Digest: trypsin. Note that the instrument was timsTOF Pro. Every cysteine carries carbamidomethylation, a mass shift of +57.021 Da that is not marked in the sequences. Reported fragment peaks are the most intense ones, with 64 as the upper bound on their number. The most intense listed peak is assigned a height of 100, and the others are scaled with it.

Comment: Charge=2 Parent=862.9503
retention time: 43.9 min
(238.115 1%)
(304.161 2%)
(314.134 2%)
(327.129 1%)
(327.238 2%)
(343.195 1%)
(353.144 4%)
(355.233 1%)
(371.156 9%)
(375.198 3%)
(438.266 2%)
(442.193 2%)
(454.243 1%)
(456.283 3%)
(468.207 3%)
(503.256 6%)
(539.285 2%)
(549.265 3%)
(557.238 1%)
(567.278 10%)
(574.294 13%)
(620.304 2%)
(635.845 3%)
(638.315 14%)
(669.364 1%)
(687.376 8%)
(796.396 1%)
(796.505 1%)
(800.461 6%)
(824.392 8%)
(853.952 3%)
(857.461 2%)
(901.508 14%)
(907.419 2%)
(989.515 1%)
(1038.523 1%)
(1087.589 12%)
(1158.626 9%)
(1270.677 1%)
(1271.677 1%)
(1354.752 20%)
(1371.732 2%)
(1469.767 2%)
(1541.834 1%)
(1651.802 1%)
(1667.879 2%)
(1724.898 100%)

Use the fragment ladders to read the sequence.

Charge 2+ and m/z 862.9503 put the neutral mass of the precursor at 1723.886 Da.

The y-ion series, read from the C-terminus, with a start of 19.018 (water plus a proton):
y2 304.161: +285.143 = a gap that could be E + R, or V + W
y3 375.198: +71.037 = A
y4 503.256: +128.058 = Q
y5 574.294: +71.038 = A
y6 687.376: +113.082 = L/I
y7 800.461: +113.085 = L/I
y8 901.508: +101.047 = T
y9 1087.589: +186.081 = W
y10 1158.626: +71.037 = A
y12 1354.752: +196.126 = a gap that could be P + V
y13 1469.767: +115.015 = D
y15 1667.879: +198.112 = a gap that could be P + T
From: last y ion; to: whole peptide (MH+); difference: 57.01 = G

b series, N-terminal end first, starting from the mass of a proton (1.007):
b? 371.156: +370.149 = residues left unassigned
b? 468.207: +97.051 = P
b? 567.278: +99.071 = V
b? 638.315: +71.037 = A
b? 824.392: +186.077 = W
b? 1038.523: +214.131 = a gap that could be L/I + T

From these steps alone: G<gap 198.112>DPVAWTLLAQA<gap 285.143>. Mass does not tell L from I, so L stands for either.

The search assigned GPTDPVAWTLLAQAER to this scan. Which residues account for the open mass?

198.112 = PT (calculated 198.100)
285.143 = ER (calculated 285.144)
Peptide mass: 1723.889 Da (calculated).

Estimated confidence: 99%
Annotated peaks:
ion	m/z
y2 +ER	304.161
y3 +A	375.198
y4 +Q	503.256
y5 +A	574.294
y6 +L	687.376
y7 +L	800.461
y8 +T	901.508
y9 +W	1087.589
y10 +A	1158.626
y12 +PV	1354.752
y13 +D	1469.767
y15 +PT	1667.879
b4	371.156
b5 +P	468.207
b6 +V	567.278
b7 +A	638.315
b8 +W	824.392
b10 +TL	1038.523
y6-H2O	669.364
b4-H2O	353.144
b6-H2O	549.265
b7-H2O	620.304
a6	539.285
a8	796.396
precursor-H2O²⁺	853.952
precursor	1724.898
internal PTD	314.134
internal PVAW	454.243